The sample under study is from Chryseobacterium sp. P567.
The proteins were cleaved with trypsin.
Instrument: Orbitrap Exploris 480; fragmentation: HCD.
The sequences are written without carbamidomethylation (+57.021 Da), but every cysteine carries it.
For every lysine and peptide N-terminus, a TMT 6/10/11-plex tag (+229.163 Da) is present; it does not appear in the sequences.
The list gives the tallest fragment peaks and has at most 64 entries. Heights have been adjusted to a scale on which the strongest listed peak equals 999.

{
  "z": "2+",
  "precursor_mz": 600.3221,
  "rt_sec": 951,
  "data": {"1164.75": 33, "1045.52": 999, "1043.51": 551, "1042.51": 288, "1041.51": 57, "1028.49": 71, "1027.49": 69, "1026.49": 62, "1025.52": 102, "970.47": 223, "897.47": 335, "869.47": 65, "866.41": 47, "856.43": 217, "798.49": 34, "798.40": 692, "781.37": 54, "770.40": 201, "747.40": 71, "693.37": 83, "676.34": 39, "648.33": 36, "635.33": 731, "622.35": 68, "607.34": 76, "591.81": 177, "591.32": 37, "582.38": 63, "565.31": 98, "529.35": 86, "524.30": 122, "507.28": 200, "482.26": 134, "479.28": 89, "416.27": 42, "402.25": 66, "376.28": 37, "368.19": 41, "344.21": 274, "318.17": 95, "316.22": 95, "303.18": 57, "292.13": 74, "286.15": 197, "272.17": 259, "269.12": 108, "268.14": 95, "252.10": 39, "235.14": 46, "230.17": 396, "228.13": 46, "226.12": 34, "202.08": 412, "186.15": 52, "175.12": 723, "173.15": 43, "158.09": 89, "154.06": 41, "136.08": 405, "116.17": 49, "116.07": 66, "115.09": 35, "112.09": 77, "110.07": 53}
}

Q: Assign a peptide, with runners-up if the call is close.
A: {"NYQYVQR": "99%"}

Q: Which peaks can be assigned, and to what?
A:
- 175.12: y1
- 303.18: y2
- 402.25: y3
- 565.31: y4
- 693.37: y5
- 856.43: y6
- 344.21: b1
- 507.28: b2
- 635.33: b3
- 798.40: b4
- 897.47: b5
- 1025.52: b6
- 158.09: y1-NH3
- 286.15: y2-NH3
- 676.34: y5-NH3
- 781.37: b4-NH3
- 316.22: a1
- 479.28: a2
- 607.34: a3
- 770.40: a4
- 869.47: a5
- 591.32: parent-H2O^2+
- 591.81: parent-NH3^2+
- 228.13: int VQ
- 292.13: int YQ
- 112.09: imm(R-NH3)
- 136.08: imm(Y)
- 230.17: cleaved tag

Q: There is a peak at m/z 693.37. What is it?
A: m/z 693.37 is labelled y5, which refers to the last 5 residues (QYVQR), charge 1+.

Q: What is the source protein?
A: DUF4199 domain-containing protein (EG352_04075, A0AAD0YY83, Chryseobacterium indologenes), residues 106 to 112; it is shared, with other genes numbering 2.

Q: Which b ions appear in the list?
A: b1, b2, b3, b4, b5 and b6.

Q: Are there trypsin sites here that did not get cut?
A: The peptide contains none.